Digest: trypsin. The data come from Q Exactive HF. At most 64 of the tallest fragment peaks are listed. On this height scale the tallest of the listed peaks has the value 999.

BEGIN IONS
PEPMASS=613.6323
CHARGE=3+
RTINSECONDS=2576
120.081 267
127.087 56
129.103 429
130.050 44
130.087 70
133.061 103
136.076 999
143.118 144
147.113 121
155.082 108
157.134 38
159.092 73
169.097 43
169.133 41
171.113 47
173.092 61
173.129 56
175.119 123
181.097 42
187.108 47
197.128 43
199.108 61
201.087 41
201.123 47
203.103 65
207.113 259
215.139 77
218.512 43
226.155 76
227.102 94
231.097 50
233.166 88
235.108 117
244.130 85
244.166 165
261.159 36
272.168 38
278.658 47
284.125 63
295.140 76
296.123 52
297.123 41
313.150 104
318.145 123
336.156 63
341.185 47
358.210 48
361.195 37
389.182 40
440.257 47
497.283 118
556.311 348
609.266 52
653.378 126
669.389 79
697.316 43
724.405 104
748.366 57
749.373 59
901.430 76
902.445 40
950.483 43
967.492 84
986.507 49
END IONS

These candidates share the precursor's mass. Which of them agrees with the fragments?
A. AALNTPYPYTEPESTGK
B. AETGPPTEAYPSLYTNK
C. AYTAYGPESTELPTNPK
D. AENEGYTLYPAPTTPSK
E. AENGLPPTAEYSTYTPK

Result: C, AYTAYGPESTELPTNPK.

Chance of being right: 99%
Assignments: 127.09 [int GP-CO] | 129.10 [y1-H2O] | 130.09 [y1-NH3] | 136.08 [immonium Y] | 147.11 [y1] | 155.08 [int GP] | 171.11 [int PT-CO] | 173.09 [int TA] | 181.10 [int PT-H2O] | 199.11 [int PT] | 203.10 [int TE-CO] | 207.11 [a2] | 226.16 [y2-H2O] | 227.10 [int PE] | 231.10 [int TE] | 235.11 [b2] | 244.17 [y2] | 278.66 [y5(2+)] | 284.13 [int GPE] | 295.14 [int PTN-H2O] | 313.15 [int PTN] | 318.15 [b3-H2O] | 336.16 [b3] | 341.19 [y3-NH3] | 358.21 [y3] | 389.18 [b4-H2O] | 556.31 [y5] | 609.27 [b6-H2O] | 669.39 [y6] | 986.51 [y9]